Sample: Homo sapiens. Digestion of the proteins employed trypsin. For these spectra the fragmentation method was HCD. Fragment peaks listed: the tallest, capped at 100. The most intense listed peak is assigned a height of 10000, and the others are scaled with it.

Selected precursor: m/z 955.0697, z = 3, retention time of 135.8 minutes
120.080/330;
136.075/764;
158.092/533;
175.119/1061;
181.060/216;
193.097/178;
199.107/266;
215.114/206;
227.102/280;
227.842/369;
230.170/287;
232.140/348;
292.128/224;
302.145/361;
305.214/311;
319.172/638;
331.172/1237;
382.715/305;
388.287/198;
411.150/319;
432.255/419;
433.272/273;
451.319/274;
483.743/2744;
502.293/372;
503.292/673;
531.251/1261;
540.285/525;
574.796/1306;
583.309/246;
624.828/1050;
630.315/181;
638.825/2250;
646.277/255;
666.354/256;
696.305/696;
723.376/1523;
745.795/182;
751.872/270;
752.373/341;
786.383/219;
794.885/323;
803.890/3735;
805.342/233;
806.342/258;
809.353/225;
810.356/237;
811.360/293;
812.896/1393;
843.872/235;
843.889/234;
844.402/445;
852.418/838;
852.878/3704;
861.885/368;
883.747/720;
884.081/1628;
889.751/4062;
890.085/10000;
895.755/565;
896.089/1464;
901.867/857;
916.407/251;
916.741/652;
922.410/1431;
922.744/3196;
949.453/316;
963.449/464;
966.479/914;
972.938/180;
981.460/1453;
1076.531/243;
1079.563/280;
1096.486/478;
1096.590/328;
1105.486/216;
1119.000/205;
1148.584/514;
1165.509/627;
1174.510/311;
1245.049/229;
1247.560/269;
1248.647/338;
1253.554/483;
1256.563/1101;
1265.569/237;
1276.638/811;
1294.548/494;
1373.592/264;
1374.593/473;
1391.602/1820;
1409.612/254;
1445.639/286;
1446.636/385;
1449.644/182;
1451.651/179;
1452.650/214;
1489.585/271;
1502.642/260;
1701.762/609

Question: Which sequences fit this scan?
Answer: {"(tmtpro)-SRSESDLS(ph)QPES(ph)DEEGYALSGR": "confident, 99%"}

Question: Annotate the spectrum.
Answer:
136.08	imm Y
158.09	y1-NH3
175.12	y1
215.11	y2-NH3
232.14	y2
292.13	int(GYA)
302.15	y3-NH3
305.21	cleaved tag
319.17	y3
382.72	b4++
432.26	y4
483.74	b6++
503.29	y5
540.29	b7++
574.80	b8-H3PO4++
638.83	b9-H3PO4++
666.35	y6
696.31	y13-H3PO4++
723.38	y7
751.87	b11-H3PO4++
752.37	b11-H3PO4++ isotope
852.42	y8
922.41	precursor-H3PO4+++
922.74	precursor-H3PO4+++ isotope
949.45	b6-NH3
963.45	y9-H2O
966.48	b6
981.46	y9
1079.56	b7
1096.49	y10
1148.58	b8-H3PO4
1165.51	y11-H3PO4
1276.64	b9-H3PO4
1294.55	y12-H3PO4
1391.60	y13-H3PO4
1489.59	y13

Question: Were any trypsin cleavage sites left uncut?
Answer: 1 altogether: after R2.

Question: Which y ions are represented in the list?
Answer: y1, y2, y3, y4, y5, y6, y7, y8, y9, y10 and y13.

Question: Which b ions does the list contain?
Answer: b4, b6 and b7.

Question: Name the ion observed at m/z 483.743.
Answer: m/z 483.743 represents b6++, namely the first 6 residues (SRSESD), charge 2+.